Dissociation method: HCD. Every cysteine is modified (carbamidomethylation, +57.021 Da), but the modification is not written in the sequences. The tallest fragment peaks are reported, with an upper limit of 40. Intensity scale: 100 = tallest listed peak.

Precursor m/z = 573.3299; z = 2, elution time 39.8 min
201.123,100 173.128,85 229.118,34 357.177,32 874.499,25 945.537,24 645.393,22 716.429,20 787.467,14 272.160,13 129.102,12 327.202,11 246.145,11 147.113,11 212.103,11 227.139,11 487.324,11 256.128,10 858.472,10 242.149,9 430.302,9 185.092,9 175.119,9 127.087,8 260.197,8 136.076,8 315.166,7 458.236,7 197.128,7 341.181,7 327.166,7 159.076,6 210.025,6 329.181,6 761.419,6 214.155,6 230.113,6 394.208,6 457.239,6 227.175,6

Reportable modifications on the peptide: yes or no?
None.

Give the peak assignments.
{"147.113": "y1 +K", "260.197": "y2 +L", "430.302": "y4 +GL", "487.324": "y5 +G", "645.393": "y7 +AS", "716.429": "y8 +A", "787.467": "y9 +A", "874.499": "y10 +S", "945.537": "y11 +A", "201.123": "b2 +SL", "272.160": "b3 +A", "129.102": "y1-18", "341.181": "b4-18", "173.128": "a2", "159.076": "int(AS)", "212.103": "int(ASA-18)", "227.175": "int(LL)", "230.113": "int(ASA)", "315.166": "int(SGGL)"}

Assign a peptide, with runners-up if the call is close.
SLASAAASGGLLK, probability 0.99

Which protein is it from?
Deubiquitinating protein VCPIP1 (VCPIP1, Q96JH7), residues 26 to 38.